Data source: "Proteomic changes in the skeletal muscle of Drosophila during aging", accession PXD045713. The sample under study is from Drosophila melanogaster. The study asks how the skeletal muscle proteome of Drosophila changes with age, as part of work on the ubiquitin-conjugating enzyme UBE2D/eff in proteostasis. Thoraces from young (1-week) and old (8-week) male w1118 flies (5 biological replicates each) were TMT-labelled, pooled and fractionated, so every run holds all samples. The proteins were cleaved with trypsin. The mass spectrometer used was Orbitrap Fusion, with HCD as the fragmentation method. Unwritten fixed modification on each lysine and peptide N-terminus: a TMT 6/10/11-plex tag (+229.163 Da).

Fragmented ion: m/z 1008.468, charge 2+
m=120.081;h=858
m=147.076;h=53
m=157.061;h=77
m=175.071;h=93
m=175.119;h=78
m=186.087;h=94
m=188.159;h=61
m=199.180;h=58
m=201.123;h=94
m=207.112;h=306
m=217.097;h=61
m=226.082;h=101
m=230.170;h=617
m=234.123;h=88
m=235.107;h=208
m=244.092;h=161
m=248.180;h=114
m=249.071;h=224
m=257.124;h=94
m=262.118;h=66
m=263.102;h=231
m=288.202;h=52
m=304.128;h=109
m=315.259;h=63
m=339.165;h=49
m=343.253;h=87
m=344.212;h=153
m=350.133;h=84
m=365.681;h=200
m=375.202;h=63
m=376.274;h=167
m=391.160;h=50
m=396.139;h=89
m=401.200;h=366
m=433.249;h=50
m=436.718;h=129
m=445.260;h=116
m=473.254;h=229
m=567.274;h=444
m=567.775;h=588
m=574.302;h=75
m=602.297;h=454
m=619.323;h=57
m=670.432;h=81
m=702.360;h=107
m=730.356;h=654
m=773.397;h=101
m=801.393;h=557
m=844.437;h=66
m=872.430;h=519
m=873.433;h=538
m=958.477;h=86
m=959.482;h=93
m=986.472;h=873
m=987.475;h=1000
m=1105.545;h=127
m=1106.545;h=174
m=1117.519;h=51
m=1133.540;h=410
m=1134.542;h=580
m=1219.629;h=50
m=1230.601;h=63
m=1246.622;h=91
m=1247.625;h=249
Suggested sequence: NEEQAANFLLSSSFDD (confidence 0.90)
Theoretical neutral mass: 2014.9323 Da
Protein match: UV excision repair protein RAD23 (Rad23, Q9V3W9)
Residues: 399-414
Precursor neutral mass: 2014.921 Da
Residues the ladder does not order: L10-S13
Peak annotations: 249.071 y2 +DD | 396.139 y3 +F | 344.212 b1 +N | 473.254 b2 +E | 602.297 b3 +E | 730.356 b4 +Q | 801.393 b5 +A | 872.430 b6 +A | 986.472 b7 +N | 1133.540 b8 +F | 1246.622 b9 +L | 445.260 a2 | 574.302 a3 | 702.360 a4 | 773.397 a5 | 844.437 a6 | 958.477 a7 | 1105.545 a8 | 257.124 int(AAN) | 350.133 int(SFD) | 375.202 int(NFL) | 120.081 Imm-F | 230.170 intact tag | 873.433 b6 13C | 959.482 a7 13C | 987.475 b7 13C | 1106.545 a8 13C